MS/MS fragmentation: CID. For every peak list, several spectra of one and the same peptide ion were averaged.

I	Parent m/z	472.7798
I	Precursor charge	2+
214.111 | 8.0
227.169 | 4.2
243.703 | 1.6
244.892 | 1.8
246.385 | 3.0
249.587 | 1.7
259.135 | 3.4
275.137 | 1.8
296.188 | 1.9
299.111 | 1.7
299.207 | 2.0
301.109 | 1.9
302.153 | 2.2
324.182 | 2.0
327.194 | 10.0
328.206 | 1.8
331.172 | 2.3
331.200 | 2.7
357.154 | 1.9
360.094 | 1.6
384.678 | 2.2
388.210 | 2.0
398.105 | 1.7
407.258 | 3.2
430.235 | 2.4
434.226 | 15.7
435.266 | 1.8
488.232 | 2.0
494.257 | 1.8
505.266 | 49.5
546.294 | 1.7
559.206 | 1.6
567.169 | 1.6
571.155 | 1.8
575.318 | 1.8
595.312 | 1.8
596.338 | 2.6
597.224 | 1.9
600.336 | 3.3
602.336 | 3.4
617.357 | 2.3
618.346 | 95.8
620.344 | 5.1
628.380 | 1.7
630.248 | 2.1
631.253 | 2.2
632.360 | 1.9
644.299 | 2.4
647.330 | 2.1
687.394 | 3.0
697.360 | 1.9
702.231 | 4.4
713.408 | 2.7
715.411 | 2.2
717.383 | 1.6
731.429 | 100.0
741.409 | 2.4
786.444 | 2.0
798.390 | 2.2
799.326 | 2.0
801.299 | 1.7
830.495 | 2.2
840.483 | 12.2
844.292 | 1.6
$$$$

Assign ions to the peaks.
434.23 y4
505.27 y5 +A
618.35 y6 +I
731.43 y7 +I
830.50 y8 +V
214.11 b2 +NV
327.19 b3 +I
259.14 y2-NH3
488.23 y5-NH3
600.34 y6-H2O
713.41 y7-H2O
299.21 a3
227.17 int II

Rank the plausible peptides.
NVIIASATR
Estimated probability: 0.99
Lower-ranked matches: -

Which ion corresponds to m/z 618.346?
m/z 618.346 is y6: the last 6 residues (IASATR), charge 1+.

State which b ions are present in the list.
b2 and b3.

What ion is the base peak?
m/z 731.429 is assigned as y7, that is, the last 7 residues (IIASATR), charge 1+.

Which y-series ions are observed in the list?
y4, y5, y6, y7 and y8.